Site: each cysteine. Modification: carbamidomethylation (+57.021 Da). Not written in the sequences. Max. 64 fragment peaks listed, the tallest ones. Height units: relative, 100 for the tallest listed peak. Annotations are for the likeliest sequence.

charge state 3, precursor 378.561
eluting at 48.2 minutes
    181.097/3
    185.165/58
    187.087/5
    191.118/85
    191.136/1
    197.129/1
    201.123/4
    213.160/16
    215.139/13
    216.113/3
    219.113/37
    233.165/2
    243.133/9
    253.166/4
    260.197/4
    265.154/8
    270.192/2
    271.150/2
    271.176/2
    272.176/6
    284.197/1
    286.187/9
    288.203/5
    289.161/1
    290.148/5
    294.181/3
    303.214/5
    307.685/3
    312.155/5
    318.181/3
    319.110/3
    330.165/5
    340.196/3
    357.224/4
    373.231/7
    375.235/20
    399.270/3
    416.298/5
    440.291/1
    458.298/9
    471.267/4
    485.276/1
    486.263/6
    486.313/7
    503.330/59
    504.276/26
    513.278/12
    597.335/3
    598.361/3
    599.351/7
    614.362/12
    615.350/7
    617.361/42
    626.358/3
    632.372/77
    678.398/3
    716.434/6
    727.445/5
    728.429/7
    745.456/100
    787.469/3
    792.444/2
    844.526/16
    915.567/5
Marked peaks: VL-CO internal = 185.17; a2 = 191.12; SL internal = 201.12; VL internal = 213.16; LE-CO internal = 215.14; b2 = 219.11; LE internal = 243.13; LR internal = 270.19; AVL internal = 284.20; y2-NH3 = 286.19; b3 = 290.15; y2 = 303.21; y5-H2O²⁺ = 307.69; LES-H2O internal = 312.16; FAV internal = 318.18; LES internal = 330.17; SLR internal = 357.22; y6²⁺ = 373.23; y3-NH3 = 399.27; y3 = 416.30; b9-H2O²⁺ = 485.28; y4 = 503.33; y5-H2O = 614.36; y5-NH3 = 615.35; y5 = 632.37; y6-H2O = 727.45; y6-NH3 = 728.43; y6 = 745.46; y7 = 844.53; y8 = 915.57
Best match: AFAVLESLRK, probability 0.99
PTMs: none
Calculated monoisotopic mass: 1132.6604 Da
Protein: Metaxin glutathione S-transferase domain-containing protein (LMXM_21_1558, E9AVE3)
Residues: 201-210
Taxon: Leishmania mexicana
Neutral mass: 1132.661 Da

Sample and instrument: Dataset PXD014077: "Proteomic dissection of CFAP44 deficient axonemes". Organism: Leishmania mexicana MHOM/GT/2001/U1103. Experimental condition: strain: MHOM/GT/2001/U1103 Cas9 T7; material: flagellar skeletons (axonemes) of promastigotes; genotype: parental (Cas9 T7); extract: detergent- and salt-insoluble flagellar skeleton fraction. Enzyme used for proteolysis: trypsin. Spectra were acquired by HCD fragmentation; the instrument was Q Exactive.